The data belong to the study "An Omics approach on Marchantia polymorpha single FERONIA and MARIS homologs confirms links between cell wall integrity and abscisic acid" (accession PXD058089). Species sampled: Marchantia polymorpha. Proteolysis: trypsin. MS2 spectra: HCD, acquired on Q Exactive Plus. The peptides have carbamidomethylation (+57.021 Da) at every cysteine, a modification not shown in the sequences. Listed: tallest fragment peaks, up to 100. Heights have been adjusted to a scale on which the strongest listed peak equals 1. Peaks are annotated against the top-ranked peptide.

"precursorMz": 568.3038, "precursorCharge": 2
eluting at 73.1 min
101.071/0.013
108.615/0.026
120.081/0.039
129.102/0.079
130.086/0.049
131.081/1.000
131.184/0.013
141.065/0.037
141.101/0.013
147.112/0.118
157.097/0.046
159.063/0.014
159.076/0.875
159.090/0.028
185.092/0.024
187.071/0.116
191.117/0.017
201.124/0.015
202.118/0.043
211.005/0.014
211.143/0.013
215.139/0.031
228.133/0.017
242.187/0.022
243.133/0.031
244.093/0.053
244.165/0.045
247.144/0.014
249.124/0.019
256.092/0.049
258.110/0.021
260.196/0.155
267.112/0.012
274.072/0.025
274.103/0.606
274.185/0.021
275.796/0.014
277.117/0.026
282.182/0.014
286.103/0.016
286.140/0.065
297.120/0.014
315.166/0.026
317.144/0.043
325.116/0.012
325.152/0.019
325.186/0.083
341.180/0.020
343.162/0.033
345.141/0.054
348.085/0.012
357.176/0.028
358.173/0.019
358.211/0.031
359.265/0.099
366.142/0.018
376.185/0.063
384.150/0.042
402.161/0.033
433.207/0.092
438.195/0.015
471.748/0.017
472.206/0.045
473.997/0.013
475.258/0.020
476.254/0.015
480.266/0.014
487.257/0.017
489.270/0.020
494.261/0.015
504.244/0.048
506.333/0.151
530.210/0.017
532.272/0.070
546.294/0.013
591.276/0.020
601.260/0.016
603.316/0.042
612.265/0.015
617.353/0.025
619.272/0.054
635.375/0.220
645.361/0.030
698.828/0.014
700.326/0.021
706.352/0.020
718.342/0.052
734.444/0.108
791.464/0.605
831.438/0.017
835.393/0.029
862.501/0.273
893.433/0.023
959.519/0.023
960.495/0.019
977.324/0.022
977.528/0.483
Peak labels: 147.11 y1, 260.20 y2, 359.27 y3, 506.33 y4, 635.38 y5, 734.44 y6, 791.46 y7, 862.50 y8, 977.53 y9, 489.27 y9^2+, 159.08 b2, 274.10 b3, 345.14 b4, 402.16 b5, 129.10 y1-H2O, 130.09 y1-NH3, 242.19 y2-H2O, 959.52 y9-H2O, 960.50 y9-NH3, 480.27 y9-H2O^2+, 141.07 b2-H2O, 256.09 b3-H2O, 384.15 b5-H2O, 612.27 b7-H2O, 131.08 a2, 317.14 a4, 157.10 internal-GV, 187.07 internal-AD, 228.13 internal-AGV, 244.09 internal-DAG, 247.14 internal-FV, 249.12 internal-EF-CO, 258.11 internal-ADA, 277.12 internal-EF, 286.14 internal-GVE, 343.16 internal-DAGV, 357.18 internal-AGVE, 358.17 internal-VEF-H2O, 376.19 internal-VEF, 433.21 internal-GVEF, 475.26 internal-VEFV, 120.08 imm F
Peptide matches:
- SADAGVEFVLK (confident, 99%)
Calculated monoisotopic mass: 1134.5921 Da
Precursor mass error: +0.8 ppm
Share of listed intensity explained: 81%
Source protein: peptidylprolyl isomerase (AXG93_2490s1560, A0A176W7I9)
Protein positions: 198-208
Neutral mass: 1134.593 Da
Stretches of unproven order: S1-A2